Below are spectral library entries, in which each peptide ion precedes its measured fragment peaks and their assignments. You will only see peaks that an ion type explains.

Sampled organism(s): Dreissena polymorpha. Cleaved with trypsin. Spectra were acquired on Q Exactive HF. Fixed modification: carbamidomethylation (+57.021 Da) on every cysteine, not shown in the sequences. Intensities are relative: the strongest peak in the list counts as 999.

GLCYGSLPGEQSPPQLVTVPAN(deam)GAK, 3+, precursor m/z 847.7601
226.12 80 internal PQ
275.17 268 y3
284.12 201 internal PGE
296.10 73 internal CY-CO
308.12 40 internal YGS
323.17 127 internal PPQ
324.10 46 internal CY
331.14 109 b3
339.20 52 internal PQL
341.15 61 internal PAN(deam)G
381.12 87 internal CYG
390.20 350 y4
412.18 200 internal PGEQ
436.25 113 internal PPQL
461.23 53 y5
499.21 175 internal PGEQS
535.32 137 internal PPQLV
558.29 999 y6
596.27 53 internal PGEQSP
620.25 49 b6-H2O
636.37 54 internal PPQLVT
638.26 42 b6
646.86 391 y13++
657.36 106 y7
723.35 46 a7
733.33 82 b7-H2O
751.35 40 b7
758.40 288 y8
857.47 202 y9
895.97 47 y18++
970.56 124 y10
1195.67 122 y12
1292.73 192 y13
Estimated probability: 99%